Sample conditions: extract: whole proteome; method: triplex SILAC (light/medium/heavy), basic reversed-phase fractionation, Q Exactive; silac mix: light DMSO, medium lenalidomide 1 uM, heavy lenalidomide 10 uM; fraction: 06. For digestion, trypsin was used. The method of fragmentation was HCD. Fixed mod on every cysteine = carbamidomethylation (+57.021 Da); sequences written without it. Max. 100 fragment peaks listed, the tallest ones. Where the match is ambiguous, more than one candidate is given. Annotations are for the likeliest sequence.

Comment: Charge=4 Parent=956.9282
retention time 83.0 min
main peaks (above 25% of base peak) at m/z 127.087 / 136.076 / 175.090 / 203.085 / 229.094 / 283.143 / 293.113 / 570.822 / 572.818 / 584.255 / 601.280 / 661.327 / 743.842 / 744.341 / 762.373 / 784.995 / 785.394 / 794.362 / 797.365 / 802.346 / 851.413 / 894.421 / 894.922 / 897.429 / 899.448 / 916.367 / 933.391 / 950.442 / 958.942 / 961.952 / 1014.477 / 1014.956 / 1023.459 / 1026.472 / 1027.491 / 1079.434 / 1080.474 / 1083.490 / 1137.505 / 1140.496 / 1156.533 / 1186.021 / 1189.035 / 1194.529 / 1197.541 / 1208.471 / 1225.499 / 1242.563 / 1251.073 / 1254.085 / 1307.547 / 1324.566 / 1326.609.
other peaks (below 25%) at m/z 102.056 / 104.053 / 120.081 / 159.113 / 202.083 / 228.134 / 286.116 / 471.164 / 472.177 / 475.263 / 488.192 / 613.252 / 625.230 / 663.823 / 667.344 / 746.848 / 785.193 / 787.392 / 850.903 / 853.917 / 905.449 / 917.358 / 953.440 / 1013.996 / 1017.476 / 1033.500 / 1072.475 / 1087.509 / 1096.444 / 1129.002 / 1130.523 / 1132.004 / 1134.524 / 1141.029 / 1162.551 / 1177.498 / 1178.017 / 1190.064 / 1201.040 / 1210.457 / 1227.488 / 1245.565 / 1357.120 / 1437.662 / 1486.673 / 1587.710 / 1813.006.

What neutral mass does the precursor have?
A neutral mass of 3823.684 Da follows from (m/z − 1.00728) × 4.

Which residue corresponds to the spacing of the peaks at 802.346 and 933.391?
The two peaks differ by 131.045; this matches methionine (M), residue mass 131.040.

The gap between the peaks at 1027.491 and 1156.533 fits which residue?
The residue matching the gap of 129.042 is glutamate (E), residue mass 129.043.

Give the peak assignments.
{"immonium Y": 136.076, "y21 2+": 1194.529, "y16 2+ M+1": 894.922, "b11": 1225.499, "y14 2+": 794.362, "y16 2+": 894.421, "y17 2+": 958.942, "b9": 933.391, "y20 2+": 1137.505, "b6": 601.280, "y7": 762.373, "y18 2+": 1023.459, "b12": 1324.566, "y21-NH3 2+": 1186.021, "b11-NH3": 1208.471, "y13 2+ M+1": 744.341, "y10": 1156.533, "y22 2+": 1251.073, "b6-NH3": 584.255, "a2": 175.090, "y9": 1027.491, "b12-NH3": 1307.547, "int(NN)": 229.094, "b9-NH3": 916.367, "int(YE)": 293.113, "b8": 802.346, "y6": 661.327, "y13 2+": 743.842, "y18-NH3 2+": 1014.956, "y22-NH3 2+": 1242.563, "b10-NH3": 1079.434, "b2": 203.085, "y20-NH3 2+": 1129.002, "immonium M": 104.053, "y15 2+": 850.903, "b5-NH3": 471.164, "immonium E": 102.056, "y12 2+": 663.823, "int(NL)": 228.134, "int(NNNE)": 472.177, "b5": 488.192, "int(SN)": 202.083, "y14": 1587.710, "y13": 1486.673, "b13": 1437.662, "y4": 475.263, "int(NGN)": 286.116}

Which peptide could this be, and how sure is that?
AMNGNLSNMYEVLNNNEESLTCGIEQHTGENVSR
Chance of being right: 99%

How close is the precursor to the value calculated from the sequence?
Since the calculated m/z is 956.9282, the error works out to 0.0 ppm.

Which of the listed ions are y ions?
y4, y6, y7, y9, y10, y12, y13, y14, y15, y16, y17, y18, y20, y21 and y22.